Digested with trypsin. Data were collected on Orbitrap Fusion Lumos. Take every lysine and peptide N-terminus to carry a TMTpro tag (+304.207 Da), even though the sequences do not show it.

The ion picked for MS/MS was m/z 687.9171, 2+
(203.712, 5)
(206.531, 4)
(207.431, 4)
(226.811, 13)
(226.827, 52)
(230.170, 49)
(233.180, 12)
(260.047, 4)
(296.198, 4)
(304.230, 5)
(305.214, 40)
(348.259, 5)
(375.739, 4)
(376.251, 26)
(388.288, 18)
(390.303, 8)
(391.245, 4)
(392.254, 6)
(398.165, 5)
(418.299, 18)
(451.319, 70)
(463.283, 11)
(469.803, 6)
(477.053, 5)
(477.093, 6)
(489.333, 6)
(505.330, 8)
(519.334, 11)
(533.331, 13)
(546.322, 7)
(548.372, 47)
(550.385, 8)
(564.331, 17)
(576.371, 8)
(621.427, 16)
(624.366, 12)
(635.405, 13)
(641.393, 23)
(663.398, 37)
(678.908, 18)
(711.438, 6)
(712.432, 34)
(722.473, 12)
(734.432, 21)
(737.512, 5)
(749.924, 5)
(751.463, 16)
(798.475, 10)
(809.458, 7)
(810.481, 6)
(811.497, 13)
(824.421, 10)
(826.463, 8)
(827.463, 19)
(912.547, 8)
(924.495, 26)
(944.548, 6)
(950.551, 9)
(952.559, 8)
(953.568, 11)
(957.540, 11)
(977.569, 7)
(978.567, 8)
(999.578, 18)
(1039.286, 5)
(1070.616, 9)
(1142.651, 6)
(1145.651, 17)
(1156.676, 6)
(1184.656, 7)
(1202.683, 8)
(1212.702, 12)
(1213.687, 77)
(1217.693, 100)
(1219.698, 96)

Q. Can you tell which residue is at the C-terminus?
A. The residue is lysine (K).

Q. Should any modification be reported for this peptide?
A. Yes, it is modified: oxidation to kynurenine on W6.

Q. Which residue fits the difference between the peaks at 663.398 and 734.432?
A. A gap of 71.034 fits alanine (A), residue mass 71.037.

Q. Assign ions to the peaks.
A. y1 +K at 451.32; y2 +W[Trp->Kynurenin] at 641.39; y3 +A at 712.43; y4 +V at 811.50; y5 +T at 912.55; y6 +S at 999.58; b1 +A at 376.25; b2 +S at 463.28; b3 +T at 564.33; b4 +V at 663.40; b5 +A at 734.43; y2-NH3 at 624.37; b3-H2O at 546.32; a1 at 348.26; a4 at 635.41; precursor-H2O++ at 678.91; whole tag at 305.21

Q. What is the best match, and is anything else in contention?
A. {"ASTVAW[Trp->Kynurenin]K": "fairly high, 90%"}

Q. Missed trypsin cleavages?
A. No missed cleavages.

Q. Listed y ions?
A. y1, y2, y3, y4, y5 and y6.

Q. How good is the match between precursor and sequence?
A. The expected m/z is 687.9155, making the error +2.4 ppm.

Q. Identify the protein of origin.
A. YCE I like family protein (Bd2001, Q6MLK7), residues 29 to 35.